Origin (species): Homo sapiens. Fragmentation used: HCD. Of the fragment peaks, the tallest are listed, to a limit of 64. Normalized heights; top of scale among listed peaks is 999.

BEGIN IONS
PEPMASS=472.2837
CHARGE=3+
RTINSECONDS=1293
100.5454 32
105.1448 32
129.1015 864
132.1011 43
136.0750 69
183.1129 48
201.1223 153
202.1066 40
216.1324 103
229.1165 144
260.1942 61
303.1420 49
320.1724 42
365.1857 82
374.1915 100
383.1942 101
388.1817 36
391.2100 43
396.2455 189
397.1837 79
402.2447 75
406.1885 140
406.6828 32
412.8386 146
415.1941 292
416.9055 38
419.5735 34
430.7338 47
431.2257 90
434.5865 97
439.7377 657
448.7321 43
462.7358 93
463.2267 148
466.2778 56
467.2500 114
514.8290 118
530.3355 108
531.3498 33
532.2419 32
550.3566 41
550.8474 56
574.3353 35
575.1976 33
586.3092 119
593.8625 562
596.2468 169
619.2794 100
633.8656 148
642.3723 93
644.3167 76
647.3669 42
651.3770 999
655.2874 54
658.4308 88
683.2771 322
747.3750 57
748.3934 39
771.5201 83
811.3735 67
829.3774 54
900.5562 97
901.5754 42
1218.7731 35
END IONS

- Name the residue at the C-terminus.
  The residue is arginine (R).

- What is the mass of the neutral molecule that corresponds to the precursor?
  With 1.00728 as the proton mass, (m/z − 1.00728) × 3 = 1413.829 Da.

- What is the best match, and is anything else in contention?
  - LDSAKEIKKQVR (prob. 99%)

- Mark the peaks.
  - 201.1223: a2
- 229.1165: b2
- 396.2455: y10+++
- 402.2447: y3
- 434.5865: y11+++
- 466.2778: p-H2O+++
- 514.8290: y8++
- 530.3355: y4
- 593.8625: y10++
- 642.3723: y11-H2O++
- 644.3167: b6
- 651.3770: y11++
- 658.4308: y5
- 771.5201: y6
- 900.5562: y7